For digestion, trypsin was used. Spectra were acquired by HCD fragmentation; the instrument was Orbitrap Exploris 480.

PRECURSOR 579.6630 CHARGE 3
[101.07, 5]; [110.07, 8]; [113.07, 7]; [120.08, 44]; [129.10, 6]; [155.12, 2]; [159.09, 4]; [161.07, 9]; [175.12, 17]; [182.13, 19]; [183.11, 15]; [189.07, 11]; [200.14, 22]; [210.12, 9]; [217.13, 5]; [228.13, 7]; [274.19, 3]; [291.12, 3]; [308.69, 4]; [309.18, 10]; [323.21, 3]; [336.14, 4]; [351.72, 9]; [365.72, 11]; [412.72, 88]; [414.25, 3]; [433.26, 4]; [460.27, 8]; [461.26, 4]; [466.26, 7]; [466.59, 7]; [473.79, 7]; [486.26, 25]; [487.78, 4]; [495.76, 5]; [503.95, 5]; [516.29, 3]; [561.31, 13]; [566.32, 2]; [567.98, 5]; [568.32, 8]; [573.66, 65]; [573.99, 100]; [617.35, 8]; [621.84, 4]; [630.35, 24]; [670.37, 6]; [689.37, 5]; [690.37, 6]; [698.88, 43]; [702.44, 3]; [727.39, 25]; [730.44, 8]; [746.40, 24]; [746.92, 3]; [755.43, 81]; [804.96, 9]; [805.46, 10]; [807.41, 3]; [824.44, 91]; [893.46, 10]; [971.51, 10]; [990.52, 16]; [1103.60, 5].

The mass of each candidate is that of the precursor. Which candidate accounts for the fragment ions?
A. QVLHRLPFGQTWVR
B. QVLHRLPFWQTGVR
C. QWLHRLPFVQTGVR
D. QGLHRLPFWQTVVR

Candidate A, QVLHRLPFGQTWVR.

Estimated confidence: 99%
Fragment ions: a1 = 101.07; immonium H = 110.07; immonium F = 120.08; immonium W = 159.09; y1 = 175.12; a2 = 200.14; b2-H2O = 210.12; b2 = 228.13; y2 = 274.19; b5-H2O++ = 308.69; b5-NH3++ = 309.18; b3-H2O = 323.21; b6-NH3++ = 365.72; b7-NH3++ = 414.25; y3 = 460.27; y11+++ = 466.26; y11+++ isotope = 466.59; b8-NH3++ = 487.78; y8++ = 495.76; y12+++ = 503.95; b9-NH3++ = 516.29; y4 = 561.31; prec-H2O+++ = 573.66; prec-NH3+++ = 573.99; b5-NH3 = 617.35; y10-NH3++ = 621.84; y10++ = 630.35; y5 = 689.37; y11-NH3++ = 690.37; y11++ = 698.88; b6-NH3 = 730.44; y6 = 746.40; y12++ = 755.43; y13++ = 804.96; y13++ isotope = 805.46; y7 = 893.46; y8 = 990.52; y9 = 1103.60